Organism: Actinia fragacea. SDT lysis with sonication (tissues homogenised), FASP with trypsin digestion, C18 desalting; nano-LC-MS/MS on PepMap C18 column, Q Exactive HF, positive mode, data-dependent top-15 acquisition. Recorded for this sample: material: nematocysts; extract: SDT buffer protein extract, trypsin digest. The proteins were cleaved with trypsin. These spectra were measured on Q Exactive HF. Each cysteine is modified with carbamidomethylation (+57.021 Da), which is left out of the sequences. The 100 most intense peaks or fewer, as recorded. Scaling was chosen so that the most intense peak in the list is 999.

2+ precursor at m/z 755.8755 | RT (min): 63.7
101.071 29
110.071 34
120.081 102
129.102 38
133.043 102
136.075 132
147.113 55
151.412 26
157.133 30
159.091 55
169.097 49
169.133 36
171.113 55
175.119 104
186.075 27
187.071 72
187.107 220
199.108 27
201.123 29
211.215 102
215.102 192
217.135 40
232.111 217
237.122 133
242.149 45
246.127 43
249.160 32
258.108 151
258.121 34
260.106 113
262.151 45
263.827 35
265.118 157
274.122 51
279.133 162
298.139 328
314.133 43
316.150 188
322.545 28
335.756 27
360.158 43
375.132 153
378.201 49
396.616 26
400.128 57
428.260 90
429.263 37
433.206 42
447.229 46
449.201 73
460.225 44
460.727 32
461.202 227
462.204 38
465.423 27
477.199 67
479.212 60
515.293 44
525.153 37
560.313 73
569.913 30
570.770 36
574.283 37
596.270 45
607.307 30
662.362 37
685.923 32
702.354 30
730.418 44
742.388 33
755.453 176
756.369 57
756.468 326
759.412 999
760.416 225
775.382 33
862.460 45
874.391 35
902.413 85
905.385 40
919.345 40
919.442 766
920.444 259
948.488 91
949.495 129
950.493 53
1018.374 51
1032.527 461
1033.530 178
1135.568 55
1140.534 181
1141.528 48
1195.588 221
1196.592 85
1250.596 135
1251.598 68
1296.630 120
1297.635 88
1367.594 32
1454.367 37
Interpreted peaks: immonium F = 120.081 | immonium C(cam) = 133.043 | immonium Y = 136.075 | y1 = 175.119 | a2 = 187.107 | int(VT) = 201.123 | b2 = 215.102 | int(TY-28) = 237.122 | int(LC-28) = 246.127 | int(TY) = 265.118 | int(LC) = 274.122 | b3-18 = 298.139 | b3 = 316.150 | int(TYL) = 378.201 | y4 = 428.260 | y4 isotope = 429.263 | y8(2+) = 460.225 | y8(2+) isotope = 460.727 | b4-18 = 461.202 | b4-18 isotope = 462.204 | b4 = 479.212 | y5 = 515.293 | b5-18 = 574.283 | y6 = 662.362 | y7-17 = 742.388 | y7 = 759.412 | y7 isotope = 760.416 | y8-17 = 902.413 | y8 = 919.442 | y8 isotope = 920.444 | y9 = 1032.527 | y9 isotope = 1033.530 | y10 = 1195.588 | y10 isotope = 1196.592 | y11 = 1296.630 | y11 isotope = 1297.635
Proposed peptides: {"DVTYLCPFSGPVR": "99%"}
Theoretical neutral mass: 1509.7286 Da
Error: +5.2 ppm
Matched intensity: 59%
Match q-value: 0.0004
Source protein: phosphatidylinositol-3,5-bisphosphate 3-phosphatase (LOC116307419, A0A6P8J1X9)
Location: 49-61
Neutral mass: 1509.736 Da
Stretches of unproven order: D1-V2, G10-V12